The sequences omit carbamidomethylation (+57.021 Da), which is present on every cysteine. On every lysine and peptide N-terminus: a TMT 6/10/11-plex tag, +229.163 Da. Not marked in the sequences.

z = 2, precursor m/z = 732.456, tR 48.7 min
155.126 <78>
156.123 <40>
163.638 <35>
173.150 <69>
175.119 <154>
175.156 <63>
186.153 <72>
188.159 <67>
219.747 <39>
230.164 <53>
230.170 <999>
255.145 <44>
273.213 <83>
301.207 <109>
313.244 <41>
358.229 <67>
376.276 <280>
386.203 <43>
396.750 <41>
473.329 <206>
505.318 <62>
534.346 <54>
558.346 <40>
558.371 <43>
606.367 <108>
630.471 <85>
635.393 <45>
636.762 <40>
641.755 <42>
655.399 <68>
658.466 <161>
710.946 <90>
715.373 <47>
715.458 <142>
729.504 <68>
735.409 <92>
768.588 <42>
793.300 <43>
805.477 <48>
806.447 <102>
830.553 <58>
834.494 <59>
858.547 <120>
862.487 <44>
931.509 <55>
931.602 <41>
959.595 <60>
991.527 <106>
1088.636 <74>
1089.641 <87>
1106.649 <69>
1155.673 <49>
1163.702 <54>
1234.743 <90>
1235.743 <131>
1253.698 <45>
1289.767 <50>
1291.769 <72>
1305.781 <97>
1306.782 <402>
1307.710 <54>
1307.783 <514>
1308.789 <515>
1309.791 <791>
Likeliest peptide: AKAETEK
Assignment confidence: secure
Modified residues: only the fixed ones
Molecular formula: C56[13C]12H117N12[15N]3O19
Theoretical neutral mass: 1462.8964 Da
Intensity explained: 35%
Bond coverage: 6 of 6
Protein's organism: Homo sapiens
Neutral mass: 1462.897 Da
Order taken from the database: none
What each peak is:
- 230.170: tag ion
- 376.276: y1+
- 658.466: b2+
- 858.547: b4+
- 301.207: b1+
- 606.367: y3+
- 806.447: y5+
- 735.409: y4+
- 1089.641: b6+ isotope
- 630.471: a2+
- 273.213: a1+
- 1088.636: b6+
- 729.504: b3+
- 505.318: y2+
- 959.595: b5+
- 830.553: a4+
- 1163.702: y6+
- 931.602: a5+

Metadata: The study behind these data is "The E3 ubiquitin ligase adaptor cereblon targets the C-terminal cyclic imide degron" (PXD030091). Species in the dataset: Homo sapiens and Bos taurus. The study maps C-terminal cyclic imide post-translational modifications in proteins and tests whether the E3 ligase adaptor cereblon recognises them as degrons. Proteomes of tissues (red blood cells, bovine lens) and human cell lines were profiled by TMT-labelled quantitative proteomics to see how cereblon regulates these modifications globally. Proteins were digested with trypsin. Recorded with HCD fragmentation (instrument: Orbitrap Fusion Lumos).